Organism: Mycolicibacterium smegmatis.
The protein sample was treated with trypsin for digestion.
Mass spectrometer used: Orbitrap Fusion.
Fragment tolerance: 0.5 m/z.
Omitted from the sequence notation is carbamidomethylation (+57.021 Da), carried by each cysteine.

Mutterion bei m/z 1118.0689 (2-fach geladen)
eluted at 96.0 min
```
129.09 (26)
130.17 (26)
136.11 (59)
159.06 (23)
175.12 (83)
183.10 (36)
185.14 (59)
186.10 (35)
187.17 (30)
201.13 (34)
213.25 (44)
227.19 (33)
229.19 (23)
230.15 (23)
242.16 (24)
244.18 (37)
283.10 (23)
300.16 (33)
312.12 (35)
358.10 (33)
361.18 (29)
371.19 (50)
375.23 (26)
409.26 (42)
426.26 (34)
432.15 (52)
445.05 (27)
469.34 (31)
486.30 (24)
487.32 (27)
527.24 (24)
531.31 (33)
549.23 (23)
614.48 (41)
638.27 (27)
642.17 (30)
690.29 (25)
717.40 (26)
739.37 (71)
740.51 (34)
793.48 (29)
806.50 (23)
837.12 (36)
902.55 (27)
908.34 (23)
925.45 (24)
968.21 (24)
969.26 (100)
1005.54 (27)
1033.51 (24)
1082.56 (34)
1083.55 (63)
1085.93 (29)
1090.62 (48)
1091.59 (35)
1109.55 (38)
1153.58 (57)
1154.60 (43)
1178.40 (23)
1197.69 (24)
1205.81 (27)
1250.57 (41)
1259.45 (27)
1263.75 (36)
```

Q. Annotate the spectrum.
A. y1 +R at 175.12, y4 +PGP at 426.26, y10 at 1082.56, y11 +D at 1197.69, y14^2 +DWL at 806.50, y18^2 at 1033.51, b3 +IGE at 300.16, b4 +A at 371.19, b5 +R at 527.24, b7 +PD at 739.37, b8 +W at 925.45, b10 +LD at 1153.58, b3-NH3 at 283.10, b8-NH3 at 908.34, immonium W at 159.06, b7 isotope at 740.51, b10 isotope at 1154.60

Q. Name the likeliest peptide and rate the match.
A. IGEARPDWLDWAQLSAPGPR
Confidence: 99%

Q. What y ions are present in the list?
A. y1, y4, y10, y11, y14 and y18.